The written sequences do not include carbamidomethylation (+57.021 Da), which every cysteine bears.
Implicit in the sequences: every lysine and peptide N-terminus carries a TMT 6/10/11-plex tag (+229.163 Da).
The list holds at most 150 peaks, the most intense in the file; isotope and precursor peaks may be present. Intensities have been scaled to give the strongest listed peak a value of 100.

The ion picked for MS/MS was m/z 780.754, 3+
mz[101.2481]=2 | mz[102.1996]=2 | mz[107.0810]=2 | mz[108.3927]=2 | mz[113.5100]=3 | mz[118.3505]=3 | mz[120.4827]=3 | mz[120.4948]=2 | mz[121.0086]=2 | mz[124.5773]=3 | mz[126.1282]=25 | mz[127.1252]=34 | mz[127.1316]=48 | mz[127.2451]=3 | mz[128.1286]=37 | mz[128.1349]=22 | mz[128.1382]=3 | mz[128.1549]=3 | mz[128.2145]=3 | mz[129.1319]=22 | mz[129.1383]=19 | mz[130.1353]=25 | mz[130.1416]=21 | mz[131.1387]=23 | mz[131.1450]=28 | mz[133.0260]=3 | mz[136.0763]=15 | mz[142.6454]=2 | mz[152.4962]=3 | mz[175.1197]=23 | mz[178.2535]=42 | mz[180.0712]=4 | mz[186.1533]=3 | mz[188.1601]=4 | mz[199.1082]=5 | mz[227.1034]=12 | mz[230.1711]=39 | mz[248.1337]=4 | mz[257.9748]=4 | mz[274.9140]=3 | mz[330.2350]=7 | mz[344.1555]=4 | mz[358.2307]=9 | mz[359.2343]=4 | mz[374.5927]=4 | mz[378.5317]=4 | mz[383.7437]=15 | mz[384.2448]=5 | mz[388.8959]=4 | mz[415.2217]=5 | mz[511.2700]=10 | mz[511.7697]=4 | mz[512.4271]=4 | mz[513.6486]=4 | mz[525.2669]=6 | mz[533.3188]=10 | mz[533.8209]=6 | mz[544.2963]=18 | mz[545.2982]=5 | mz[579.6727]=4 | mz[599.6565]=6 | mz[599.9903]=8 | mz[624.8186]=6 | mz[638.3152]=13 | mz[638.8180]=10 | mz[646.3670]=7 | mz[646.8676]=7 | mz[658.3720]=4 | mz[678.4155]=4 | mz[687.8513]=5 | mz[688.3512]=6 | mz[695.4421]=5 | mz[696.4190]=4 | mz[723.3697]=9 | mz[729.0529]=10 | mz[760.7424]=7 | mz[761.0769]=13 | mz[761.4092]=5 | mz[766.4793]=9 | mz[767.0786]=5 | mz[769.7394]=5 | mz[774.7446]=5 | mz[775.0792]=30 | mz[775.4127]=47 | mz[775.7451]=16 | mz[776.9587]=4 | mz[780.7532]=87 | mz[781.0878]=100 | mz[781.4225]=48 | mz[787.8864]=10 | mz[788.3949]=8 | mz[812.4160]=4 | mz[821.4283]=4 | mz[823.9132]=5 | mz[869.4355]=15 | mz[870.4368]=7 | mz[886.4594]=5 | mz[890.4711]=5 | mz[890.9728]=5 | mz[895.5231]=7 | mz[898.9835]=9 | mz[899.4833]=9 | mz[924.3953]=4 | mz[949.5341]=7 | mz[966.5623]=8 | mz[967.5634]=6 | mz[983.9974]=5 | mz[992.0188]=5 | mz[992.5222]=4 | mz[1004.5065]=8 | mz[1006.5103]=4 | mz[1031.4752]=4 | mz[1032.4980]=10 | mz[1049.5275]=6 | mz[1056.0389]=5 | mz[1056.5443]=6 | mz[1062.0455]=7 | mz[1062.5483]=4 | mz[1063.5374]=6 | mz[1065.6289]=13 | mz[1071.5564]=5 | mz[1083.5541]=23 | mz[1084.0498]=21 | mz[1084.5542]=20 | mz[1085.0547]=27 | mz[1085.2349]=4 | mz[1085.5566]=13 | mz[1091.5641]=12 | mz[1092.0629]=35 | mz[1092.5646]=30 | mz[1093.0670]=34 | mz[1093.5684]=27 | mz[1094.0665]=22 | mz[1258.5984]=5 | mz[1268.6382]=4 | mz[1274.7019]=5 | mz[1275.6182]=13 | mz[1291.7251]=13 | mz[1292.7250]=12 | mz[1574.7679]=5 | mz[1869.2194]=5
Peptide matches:
1. QADREGYPEVAEAYKR: 99%
Modified residues: only the fixed ones
Molecular formula: C97[13C]8H164N26[15N]2O32
Bond coverage: 11 of 15
Organism: Desulfitobacterium hafniense
Fragment annotation: tag reporter 126.13; tag reporter 127.13; tag reporter 127.13; tag reporter 128.13; tag reporter 128.13; tag reporter 128.14; tag reporter 129.13; tag reporter 129.14; tag reporter 130.14; tag reporter 130.14; tag reporter 131.14; tag reporter 131.15; Imm-Y 136.08; y1 175.12; int. PE-CO 199.11; int. PE 227.10; tag ion 230.17; a1 330.24; b1 358.23; b1 isotope 359.23; y4++ 383.74; y4++ isotope 384.24; b5++ 415.22; b7++ 525.27; y7++ 533.32; y7++ isotope 533.82; b3 544.30; b3 isotope 545.30; y13+++ 599.66; y13+++ isotope 599.99; b9++ 638.32; b9++ isotope 638.82; y9++ 646.37; y9++ isotope 646.87; y3-NH3 678.42; b10++ 687.85; b10++ isotope 688.35; y3 695.44; b11++ 723.37; y4 766.48; p-H2O+++ 774.74; p-NH3+++ 775.08; p-NH3+++ isotope 775.41; p-NH3+++ 2nd isotope 775.75; p+++ 780.75; p+++ isotope 781.09; p+++ 2nd isotope 781.42; b12++ 787.89; b12++ isotope 788.39; b5-NH3 812.42; b6-NH3 869.44; b6-NH3 isotope 870.44; b6 886.46; y13-NH3++ 890.47; y13-NH3++ isotope 890.97; y5 895.52; y13++ 898.98; y13++ isotope 899.48; y6-NH3 949.53; y6 966.56; y6 isotope 967.56; y15++ 992.02; y15++ isotope 992.52; b7-NH3 1032.50; b7 1049.53; y7 1065.63; b9-NH3 1258.60; y9-NH3 1274.70; b9 1275.62; y9 1291.73; y9 isotope 1292.73; b12 1574.77

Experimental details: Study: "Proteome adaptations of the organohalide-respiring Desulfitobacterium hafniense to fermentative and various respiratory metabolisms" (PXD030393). The sample material stems from Desulfitobacterium hafniense DCB-2. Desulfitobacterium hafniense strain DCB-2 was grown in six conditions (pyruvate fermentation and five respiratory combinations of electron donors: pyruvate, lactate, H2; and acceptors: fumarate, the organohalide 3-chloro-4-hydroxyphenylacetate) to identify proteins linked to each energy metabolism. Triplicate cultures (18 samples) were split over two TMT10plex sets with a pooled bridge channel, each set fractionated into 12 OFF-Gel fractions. Recorded for this sample: strain: DCB-2; material: cells; extract: OFF-Gel peptide fraction; fraction: 03. The protease used was trypsin. Spectra were recorded on Orbitrap Fusion Lumos using HCD fragmentation.